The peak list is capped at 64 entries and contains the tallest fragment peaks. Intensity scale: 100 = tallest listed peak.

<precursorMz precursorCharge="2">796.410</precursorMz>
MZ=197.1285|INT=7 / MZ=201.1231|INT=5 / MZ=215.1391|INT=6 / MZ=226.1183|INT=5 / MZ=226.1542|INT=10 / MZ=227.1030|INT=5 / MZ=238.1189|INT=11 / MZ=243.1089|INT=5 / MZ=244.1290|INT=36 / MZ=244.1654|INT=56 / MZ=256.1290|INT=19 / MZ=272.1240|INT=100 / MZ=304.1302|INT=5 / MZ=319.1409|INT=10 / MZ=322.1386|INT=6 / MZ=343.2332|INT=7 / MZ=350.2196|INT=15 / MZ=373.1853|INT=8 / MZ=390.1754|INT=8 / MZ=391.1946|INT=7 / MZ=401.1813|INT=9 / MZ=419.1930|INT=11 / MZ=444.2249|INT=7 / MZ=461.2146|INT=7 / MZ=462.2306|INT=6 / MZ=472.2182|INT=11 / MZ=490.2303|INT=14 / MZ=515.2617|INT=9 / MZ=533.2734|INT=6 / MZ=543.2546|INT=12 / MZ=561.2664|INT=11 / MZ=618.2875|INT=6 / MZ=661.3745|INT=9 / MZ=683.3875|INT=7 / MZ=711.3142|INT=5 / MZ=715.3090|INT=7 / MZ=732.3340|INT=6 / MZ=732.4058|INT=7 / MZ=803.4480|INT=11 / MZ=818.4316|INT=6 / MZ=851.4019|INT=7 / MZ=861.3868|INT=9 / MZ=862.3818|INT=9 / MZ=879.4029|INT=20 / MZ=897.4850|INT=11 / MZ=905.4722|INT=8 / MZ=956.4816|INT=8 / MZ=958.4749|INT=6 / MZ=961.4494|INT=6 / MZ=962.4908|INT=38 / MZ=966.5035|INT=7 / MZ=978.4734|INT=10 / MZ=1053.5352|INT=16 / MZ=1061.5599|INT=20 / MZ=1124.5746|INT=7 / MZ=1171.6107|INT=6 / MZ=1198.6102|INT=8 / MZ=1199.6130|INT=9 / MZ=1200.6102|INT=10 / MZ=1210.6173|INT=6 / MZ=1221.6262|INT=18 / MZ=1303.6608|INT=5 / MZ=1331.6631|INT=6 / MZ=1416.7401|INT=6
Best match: DGVVPASYAAGNFVPK, confident
Calculated monoisotopic mass: 1590.8042 Da | Neutral mass: 1590.805 Da | Stretches of unproven order: D1-V3, A10-F13, P15-K16
Explained peaks:
244.1654 → y2
343.2332 → y3
732.4058 → y7
803.4480 → y8
966.5035 → y9
1053.5352 → y10
1124.5746 → y11
1221.6262 → y12
272.1240 → b3
226.1542 → y2-H2O
1303.6608 → y13-NH3
244.1290 → a3
238.1189 → PAS-H2O internal
243.1089 → AGN internal
256.1290 → PAS internal
304.1302 → ASY-H2O internal
319.1409 → GNF internal
322.1386 → ASY internal
390.1754 → AGNF internal
419.1930 → PASY internal
490.2303 → PASYA internal
561.2664 → PASYAA internal

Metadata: Sample origin: Leishmania mexicana MHOM/GT/2001/U1103. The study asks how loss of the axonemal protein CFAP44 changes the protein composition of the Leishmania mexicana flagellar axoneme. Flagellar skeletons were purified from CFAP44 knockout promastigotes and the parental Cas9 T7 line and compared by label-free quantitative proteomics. The sample: strain: MHOM/GT/2001/U1103 Cas9 T7; material: flagellar skeletons (axonemes) of promastigotes; genotype: parental (Cas9 T7); extract: detergent- and salt-insoluble flagellar skeleton fraction. The proteins underwent trypsin digestion. Precursors were fragmented using HCD; instrument: Q Exactive.